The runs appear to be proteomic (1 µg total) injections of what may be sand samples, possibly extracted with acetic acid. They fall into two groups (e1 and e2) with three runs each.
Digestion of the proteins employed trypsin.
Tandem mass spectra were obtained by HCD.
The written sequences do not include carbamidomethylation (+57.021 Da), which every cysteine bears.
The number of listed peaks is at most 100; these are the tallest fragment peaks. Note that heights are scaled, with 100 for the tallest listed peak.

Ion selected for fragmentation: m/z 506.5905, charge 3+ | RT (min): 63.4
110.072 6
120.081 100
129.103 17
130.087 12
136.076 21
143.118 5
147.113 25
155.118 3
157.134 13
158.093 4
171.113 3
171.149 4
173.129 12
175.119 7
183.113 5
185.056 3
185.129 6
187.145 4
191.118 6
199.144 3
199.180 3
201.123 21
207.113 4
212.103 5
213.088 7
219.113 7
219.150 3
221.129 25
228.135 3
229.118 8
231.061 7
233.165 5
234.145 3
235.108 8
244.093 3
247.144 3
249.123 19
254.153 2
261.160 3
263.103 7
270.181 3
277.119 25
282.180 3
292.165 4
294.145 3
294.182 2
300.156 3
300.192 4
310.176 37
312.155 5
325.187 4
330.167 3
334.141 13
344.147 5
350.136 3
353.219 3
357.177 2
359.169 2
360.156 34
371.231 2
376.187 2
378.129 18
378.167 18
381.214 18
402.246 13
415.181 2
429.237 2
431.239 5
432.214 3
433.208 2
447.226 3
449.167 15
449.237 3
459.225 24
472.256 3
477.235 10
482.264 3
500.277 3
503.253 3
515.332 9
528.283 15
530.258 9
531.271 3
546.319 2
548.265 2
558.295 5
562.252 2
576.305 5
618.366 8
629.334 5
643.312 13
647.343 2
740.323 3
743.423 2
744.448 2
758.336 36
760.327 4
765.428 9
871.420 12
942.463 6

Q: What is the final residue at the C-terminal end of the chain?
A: Lysine [K].

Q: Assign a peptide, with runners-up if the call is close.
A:
  FETVVALDDFAYK, confident

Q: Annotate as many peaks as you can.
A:
| m/z | ion |
|---|---|
| 120.081 | imm(F) |
| 129.103 | y1-H2O |
| 130.087 | y1-NH3 |
| 136.076 | imm(Y) |
| 143.118 | internal VA-CO |
| 147.113 | y1 |
| 157.134 | internal AL-CO |
| 171.113 | internal VA |
| 171.149 | internal VV-CO |
| 173.129 | internal TV-CO |
| 183.113 | internal TV-H2O |
| 185.129 | internal AL |
| 191.118 | internal FA-CO |
| 199.144 | internal VV |
| 201.123 | internal TV |
| 207.113 | internal AY-CO |
| 219.113 | internal FA |
| 229.118 | internal LD |
| 231.061 | internal DD |
| 235.108 | internal AY |
| 249.123 | a2 |
| 263.103 | internal DF |
| 270.181 | internal VVA |
| 277.119 | b2 |
| 282.180 | internal TVV-H2O |
| 292.165 | y2-H2O |
| 300.156 | internal ALD |
| 300.192 | internal TVV |
| 310.176 | y2 |
| 312.155 | internal ETV-H2O |
| 330.167 | internal ETV |
| 334.141 | internal DFA |
| 344.147 | internal LDD |
| 360.156 | b3-H2O |
| 371.231 | internal TVVA |
| 378.129 | internal DDF |
| 378.167 | b3 |
| 381.214 | y3 |
| 415.181 | internal ALDD |
| 429.237 | internal ETVV |
| 449.167 | internal DDFA |
| 449.237 | a4 |
| 459.225 | b4-H2O |
| 477.235 | b4 |
| 528.283 | y4 |
| 558.295 | b5-H2O |
| 576.305 | b5 |
| 629.334 | b6-H2O |
| 643.312 | y5 |
| 647.343 | b6 |
| 740.323 | y6-H2O |
| 758.336 | y6 |
| 871.420 | y7 |
| 942.463 | y8 |

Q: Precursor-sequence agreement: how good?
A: The error is +3.1 ppm relative to the theoretical m/z of 506.5889.

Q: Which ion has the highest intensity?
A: You are looking at imm(F) at m/z 120.081, which corresponds to the immonium ion of phenylalanine.

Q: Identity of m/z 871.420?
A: Peak at m/z 871.420, assigned y7: the last 7 residues (LDDFAYK), charge 1+.